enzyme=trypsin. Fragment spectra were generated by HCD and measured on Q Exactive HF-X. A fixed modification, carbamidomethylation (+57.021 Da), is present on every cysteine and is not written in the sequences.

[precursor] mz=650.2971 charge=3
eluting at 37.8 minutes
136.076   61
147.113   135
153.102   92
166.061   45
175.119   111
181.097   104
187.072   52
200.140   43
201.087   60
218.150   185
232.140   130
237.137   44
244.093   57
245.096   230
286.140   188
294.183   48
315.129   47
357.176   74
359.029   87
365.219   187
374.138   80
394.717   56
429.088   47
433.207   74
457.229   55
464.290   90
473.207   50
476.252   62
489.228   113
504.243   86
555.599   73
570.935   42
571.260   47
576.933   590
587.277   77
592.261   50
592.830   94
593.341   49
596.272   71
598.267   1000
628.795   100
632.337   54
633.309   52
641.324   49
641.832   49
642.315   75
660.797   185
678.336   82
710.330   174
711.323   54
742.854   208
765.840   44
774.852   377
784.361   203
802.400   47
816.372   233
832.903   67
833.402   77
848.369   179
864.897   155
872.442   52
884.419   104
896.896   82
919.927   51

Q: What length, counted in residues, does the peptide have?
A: Residue count: 17.

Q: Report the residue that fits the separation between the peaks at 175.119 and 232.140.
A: The spacing comes out at 57.021. That corresponds to glycine (G), residue mass 57.021.

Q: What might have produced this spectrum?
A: GVPM[Oxidation]EVEVDM[Oxidation]SRPEEGR (firm)

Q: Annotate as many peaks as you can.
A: y15³⁺ 598.267 | y13²⁺ 774.852 | y14-CH4SO²⁺ 816.372 | y13-CH4SO²⁺ 742.854 | y11²⁺ 660.797 | y14²⁺ 848.369 | y12²⁺ 710.330 | y15-CH4SO²⁺ 864.897 | y2 232.140 | y8²⁺ 489.228 | y1 175.119 | y3²⁺ 181.097 | y11-CH4SO²⁺ 628.795 | y15²⁺ 896.896 | y12-CH4SO²⁺ 678.336 | int PM[Oxidation]E 374.138 | y5 587.277 | y10²⁺ 596.272 | y8-CH4SO²⁺ 457.229 | int VPM[Oxidation]E 473.207 | y13-H2O²⁺ 765.840